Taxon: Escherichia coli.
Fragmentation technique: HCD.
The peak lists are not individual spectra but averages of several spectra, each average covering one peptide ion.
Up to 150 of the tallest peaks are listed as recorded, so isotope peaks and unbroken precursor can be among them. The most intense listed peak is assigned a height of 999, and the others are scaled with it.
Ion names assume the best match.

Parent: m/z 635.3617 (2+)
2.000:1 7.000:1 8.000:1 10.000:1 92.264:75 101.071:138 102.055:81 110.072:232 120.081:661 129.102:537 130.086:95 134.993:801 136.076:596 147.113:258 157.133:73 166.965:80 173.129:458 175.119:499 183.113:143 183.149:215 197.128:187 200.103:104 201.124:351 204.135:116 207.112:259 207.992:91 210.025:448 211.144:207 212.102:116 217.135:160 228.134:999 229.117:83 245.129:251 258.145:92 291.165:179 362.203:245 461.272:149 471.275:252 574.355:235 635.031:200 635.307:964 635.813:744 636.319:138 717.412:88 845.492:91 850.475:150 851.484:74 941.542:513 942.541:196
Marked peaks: 147.113 y1, 204.135 y2, 291.165 y3, 362.203 y4, 461.272 y5, 574.355 y6, 941.542 y10, 471.275 y10++, 228.134 b2, 129.102 y1-H2O, 130.086 y1-NH3, 258.145 int. VAS, 942.541 y10 13C
Ranked matches: {"INTPNGVLVASGK": "almost certain"}
Formula: C55H96N16O18
Matched intensity: 31%
Taxon: Escherichia coli
Order not shown by the fragments: I1-N2, P4-V7